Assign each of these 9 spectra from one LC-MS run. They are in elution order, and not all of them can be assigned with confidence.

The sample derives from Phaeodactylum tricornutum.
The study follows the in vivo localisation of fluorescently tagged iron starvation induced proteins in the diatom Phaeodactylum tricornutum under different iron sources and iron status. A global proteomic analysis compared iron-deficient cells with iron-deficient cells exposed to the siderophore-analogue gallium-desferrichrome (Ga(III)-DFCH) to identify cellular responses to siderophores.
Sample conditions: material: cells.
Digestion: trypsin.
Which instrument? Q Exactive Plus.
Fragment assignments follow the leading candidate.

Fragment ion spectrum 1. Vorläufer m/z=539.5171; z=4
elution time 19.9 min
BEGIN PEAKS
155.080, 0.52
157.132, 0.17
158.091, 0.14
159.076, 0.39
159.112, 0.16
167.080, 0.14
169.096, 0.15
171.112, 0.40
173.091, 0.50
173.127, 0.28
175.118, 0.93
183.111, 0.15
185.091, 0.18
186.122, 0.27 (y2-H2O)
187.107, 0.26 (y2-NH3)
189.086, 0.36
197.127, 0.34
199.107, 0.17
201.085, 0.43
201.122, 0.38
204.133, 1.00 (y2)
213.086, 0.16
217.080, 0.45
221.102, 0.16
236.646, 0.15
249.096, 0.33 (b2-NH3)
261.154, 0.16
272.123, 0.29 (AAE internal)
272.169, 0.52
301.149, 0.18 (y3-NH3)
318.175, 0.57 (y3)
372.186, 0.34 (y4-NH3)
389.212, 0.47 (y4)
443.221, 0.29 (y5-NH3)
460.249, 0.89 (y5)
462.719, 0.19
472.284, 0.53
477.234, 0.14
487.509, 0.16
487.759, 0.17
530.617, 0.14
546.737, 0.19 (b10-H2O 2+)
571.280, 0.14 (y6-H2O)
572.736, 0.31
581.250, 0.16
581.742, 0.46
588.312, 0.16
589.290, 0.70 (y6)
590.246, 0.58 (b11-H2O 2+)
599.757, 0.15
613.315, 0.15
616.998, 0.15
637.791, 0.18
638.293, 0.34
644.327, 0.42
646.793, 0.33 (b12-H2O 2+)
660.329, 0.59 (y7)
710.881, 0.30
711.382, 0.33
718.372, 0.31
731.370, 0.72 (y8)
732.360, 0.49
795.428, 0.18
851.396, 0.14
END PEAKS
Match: QHAEKGDEQSSLIAAEAANGK selected as M+1
Match probability: 90%
Calculated monoisotopic mass: 2153.0349 Da

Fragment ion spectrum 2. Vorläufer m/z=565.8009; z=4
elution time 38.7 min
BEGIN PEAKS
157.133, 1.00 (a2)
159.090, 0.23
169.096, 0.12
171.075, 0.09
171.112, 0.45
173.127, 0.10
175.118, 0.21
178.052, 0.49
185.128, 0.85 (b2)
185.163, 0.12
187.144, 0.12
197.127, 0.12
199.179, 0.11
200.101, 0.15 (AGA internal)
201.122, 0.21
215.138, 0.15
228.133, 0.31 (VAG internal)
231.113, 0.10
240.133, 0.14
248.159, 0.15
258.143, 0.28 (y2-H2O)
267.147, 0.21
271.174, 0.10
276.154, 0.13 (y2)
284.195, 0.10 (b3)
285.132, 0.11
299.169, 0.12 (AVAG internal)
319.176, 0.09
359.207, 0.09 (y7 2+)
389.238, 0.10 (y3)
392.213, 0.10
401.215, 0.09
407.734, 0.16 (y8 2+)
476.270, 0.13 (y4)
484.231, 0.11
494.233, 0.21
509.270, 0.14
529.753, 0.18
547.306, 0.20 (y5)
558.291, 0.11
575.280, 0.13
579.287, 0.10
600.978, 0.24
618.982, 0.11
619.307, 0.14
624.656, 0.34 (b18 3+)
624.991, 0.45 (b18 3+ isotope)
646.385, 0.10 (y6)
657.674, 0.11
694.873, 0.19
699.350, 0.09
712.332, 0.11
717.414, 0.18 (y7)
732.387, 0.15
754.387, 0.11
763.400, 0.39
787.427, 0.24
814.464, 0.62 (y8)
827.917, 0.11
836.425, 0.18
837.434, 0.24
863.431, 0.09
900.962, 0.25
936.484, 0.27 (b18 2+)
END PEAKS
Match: LAVAGAFH(+57.02)TDFMKPAVASLEK
Match probability: 20%
Runners-up: LAVAGAFHTD(+57.02)FMKPAVASLEK (10%)
The peaks do not settle the modification site.

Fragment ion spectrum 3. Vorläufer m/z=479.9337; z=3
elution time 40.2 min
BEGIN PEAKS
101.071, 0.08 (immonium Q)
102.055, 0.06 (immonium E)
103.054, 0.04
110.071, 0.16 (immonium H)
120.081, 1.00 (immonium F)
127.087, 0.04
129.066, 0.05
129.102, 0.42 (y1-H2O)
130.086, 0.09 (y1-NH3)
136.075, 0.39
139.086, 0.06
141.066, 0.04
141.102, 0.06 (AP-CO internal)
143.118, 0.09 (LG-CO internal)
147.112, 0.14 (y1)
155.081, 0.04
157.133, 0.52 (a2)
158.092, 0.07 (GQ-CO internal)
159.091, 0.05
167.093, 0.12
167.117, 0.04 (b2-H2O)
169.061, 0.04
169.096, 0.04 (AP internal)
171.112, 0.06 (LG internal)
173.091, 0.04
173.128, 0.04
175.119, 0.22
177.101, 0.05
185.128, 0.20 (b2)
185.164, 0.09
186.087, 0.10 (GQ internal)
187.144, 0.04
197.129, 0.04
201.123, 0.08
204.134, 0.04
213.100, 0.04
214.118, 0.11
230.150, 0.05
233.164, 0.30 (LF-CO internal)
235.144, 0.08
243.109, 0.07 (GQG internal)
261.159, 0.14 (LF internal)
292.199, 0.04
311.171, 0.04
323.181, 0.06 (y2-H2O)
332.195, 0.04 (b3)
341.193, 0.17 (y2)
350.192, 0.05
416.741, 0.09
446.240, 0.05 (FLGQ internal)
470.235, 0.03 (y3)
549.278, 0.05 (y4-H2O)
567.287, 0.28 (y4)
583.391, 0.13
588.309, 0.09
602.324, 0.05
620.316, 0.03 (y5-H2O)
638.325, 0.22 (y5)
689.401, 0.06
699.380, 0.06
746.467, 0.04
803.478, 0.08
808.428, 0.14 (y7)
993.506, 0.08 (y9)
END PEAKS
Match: ALFLGQGIAPEH(+57.02)K
Match probability: 75%

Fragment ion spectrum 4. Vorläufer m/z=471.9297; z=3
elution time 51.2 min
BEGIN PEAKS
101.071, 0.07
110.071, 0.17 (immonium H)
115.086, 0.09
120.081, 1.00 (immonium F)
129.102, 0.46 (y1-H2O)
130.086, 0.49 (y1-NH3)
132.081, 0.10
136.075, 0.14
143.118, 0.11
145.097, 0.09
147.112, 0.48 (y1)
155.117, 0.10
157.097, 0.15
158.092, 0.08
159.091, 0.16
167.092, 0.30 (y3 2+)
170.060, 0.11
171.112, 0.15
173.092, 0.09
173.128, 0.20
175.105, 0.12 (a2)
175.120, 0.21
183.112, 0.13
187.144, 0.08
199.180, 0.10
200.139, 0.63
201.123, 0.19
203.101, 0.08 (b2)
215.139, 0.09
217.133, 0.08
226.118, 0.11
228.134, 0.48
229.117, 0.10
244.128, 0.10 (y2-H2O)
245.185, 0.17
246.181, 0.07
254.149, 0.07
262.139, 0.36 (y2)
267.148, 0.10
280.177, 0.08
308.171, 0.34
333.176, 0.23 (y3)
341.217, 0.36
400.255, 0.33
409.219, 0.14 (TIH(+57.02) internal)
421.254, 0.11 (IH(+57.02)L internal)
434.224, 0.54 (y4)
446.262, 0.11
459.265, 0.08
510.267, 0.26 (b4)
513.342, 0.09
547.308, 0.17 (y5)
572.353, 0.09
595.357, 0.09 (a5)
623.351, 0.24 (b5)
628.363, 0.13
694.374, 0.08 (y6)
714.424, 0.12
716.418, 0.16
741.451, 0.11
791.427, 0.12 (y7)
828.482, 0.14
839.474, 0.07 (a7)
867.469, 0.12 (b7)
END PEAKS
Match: TTIH(+57.02)LPFITADK
Match probability: 55%
Runners-up: (+57.02)-TTIHLPFITADK (20%)
The peaks do not settle the modification site.

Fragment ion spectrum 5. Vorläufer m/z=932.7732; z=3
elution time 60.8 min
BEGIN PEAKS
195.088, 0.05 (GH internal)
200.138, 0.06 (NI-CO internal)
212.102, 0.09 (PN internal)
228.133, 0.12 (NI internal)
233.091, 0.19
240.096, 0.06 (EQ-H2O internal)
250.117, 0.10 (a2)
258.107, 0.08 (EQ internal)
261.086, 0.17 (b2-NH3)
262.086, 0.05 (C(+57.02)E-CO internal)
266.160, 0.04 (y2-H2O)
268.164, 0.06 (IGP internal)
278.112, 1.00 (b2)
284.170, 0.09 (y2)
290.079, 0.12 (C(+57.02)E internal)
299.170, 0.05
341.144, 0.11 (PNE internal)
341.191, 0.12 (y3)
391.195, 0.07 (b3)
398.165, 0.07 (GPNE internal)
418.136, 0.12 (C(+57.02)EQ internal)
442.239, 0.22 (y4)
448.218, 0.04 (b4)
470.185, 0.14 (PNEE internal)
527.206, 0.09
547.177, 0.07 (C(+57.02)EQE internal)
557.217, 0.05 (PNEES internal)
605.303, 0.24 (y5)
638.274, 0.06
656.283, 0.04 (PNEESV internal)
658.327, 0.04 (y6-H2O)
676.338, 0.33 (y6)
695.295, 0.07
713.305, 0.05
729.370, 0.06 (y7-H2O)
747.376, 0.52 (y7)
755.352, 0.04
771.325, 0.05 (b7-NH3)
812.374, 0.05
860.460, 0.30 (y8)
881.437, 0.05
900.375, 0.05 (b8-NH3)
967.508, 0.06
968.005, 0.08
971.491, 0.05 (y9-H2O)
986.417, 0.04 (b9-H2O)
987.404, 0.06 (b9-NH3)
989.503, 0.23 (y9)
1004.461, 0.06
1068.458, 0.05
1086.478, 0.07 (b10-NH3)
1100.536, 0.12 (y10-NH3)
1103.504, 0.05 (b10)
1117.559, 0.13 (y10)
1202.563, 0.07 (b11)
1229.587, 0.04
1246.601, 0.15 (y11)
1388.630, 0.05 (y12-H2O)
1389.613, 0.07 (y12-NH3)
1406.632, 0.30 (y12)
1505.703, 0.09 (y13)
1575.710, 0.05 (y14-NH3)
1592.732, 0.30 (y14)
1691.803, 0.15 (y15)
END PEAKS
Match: YNIGPNEESVVSVC(+57.02)EQEIAAYTGHK selected as M+2
Match probability: 99%
Calculated monoisotopic mass: 2793.2916 Da

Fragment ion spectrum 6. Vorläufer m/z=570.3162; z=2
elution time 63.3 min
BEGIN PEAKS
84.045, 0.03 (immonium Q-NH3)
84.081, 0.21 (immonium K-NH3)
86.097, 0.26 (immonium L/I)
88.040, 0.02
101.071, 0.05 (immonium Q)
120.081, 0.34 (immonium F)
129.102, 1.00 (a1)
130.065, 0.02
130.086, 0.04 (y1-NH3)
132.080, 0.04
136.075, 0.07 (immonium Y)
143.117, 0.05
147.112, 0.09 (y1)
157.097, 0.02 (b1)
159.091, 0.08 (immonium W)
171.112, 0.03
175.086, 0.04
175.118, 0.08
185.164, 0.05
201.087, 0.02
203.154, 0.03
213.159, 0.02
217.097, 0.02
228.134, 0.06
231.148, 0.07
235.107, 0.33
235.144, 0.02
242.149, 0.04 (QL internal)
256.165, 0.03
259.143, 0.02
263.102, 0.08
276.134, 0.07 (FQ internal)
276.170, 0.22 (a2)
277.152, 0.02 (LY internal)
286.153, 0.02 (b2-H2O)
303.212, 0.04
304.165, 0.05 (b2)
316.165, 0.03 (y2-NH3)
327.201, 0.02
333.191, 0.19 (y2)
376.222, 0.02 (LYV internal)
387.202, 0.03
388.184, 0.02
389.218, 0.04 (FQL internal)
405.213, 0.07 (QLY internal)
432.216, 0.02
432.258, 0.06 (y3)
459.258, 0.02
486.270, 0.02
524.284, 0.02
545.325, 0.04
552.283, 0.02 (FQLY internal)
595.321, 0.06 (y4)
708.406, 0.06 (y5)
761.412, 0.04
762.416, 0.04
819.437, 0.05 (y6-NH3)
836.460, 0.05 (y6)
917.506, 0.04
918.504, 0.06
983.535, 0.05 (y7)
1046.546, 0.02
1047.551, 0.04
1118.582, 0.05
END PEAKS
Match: (+57.02)-VFQLYVWK
Match probability: 85%
Calculated monoisotopic mass: 1138.6175 Da
Precursor mass error: +0.3 ppm

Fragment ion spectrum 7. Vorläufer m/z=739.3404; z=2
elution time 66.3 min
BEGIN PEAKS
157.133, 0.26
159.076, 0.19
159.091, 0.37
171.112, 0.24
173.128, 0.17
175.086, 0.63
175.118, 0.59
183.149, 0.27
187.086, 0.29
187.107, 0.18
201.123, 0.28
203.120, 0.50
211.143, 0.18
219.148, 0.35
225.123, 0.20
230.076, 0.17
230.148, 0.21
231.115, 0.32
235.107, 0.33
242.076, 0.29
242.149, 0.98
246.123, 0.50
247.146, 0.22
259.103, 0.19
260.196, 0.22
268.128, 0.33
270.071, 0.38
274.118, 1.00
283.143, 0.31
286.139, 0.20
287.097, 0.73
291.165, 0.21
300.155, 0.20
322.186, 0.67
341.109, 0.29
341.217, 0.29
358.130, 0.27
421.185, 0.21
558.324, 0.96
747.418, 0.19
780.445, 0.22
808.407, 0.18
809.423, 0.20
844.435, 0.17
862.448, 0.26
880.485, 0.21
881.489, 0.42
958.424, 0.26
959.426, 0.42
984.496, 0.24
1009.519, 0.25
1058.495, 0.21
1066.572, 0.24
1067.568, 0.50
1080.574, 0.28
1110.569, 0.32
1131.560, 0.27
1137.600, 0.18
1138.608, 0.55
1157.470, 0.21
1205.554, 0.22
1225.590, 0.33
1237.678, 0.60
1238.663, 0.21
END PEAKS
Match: not identified

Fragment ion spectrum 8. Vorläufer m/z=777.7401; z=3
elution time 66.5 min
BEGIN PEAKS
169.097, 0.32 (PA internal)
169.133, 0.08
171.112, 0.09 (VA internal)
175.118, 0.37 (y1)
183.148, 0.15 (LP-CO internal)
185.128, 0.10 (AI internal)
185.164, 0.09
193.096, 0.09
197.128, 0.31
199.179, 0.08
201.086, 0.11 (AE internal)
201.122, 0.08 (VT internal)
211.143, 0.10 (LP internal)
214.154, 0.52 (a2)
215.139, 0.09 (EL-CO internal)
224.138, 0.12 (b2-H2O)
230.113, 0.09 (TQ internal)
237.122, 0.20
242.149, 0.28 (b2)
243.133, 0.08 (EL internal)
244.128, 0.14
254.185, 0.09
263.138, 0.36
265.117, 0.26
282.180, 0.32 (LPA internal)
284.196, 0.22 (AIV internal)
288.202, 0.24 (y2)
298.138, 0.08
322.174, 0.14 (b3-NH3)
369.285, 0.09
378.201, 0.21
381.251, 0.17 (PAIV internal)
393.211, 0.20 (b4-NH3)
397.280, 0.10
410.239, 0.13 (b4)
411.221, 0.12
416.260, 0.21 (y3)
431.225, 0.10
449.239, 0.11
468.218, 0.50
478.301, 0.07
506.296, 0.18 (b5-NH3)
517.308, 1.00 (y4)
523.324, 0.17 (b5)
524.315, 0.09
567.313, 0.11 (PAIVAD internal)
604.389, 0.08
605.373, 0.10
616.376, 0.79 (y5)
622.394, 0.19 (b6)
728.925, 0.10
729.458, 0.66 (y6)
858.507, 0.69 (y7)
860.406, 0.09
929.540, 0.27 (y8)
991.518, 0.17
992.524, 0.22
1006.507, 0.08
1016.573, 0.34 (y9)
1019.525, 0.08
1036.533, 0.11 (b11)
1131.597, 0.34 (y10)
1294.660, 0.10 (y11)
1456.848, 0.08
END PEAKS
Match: QLPAIVADNGGYDSAELVTQLR selected as M+1
Match probability: 99%
Calculated monoisotopic mass: 2329.1914 Da

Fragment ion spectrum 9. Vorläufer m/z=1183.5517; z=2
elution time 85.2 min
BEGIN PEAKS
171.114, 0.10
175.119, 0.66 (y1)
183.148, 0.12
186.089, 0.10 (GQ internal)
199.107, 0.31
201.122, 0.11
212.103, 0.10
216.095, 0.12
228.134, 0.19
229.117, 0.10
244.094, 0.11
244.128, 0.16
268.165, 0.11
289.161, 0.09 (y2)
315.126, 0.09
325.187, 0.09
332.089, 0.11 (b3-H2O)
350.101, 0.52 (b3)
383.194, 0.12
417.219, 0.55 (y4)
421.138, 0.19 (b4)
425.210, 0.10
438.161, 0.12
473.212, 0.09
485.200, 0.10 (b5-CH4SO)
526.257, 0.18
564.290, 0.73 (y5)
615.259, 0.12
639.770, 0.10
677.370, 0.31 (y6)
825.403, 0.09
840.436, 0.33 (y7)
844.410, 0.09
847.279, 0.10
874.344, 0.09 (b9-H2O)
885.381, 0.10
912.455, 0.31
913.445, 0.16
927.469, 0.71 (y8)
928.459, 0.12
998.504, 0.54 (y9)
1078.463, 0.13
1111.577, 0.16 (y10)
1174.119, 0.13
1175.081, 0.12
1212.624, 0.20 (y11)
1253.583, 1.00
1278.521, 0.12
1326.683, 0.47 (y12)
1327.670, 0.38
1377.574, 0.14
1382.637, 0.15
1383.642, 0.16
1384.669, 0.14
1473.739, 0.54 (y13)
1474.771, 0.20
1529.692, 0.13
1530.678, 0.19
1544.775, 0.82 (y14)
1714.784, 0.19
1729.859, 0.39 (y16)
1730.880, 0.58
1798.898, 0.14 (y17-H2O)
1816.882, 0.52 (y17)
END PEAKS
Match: DSM(+15.99)AQSGQAFNTLASYIFGANR selected as M+1
Match probability: 99%
Calculated monoisotopic mass: 2364.0805 Da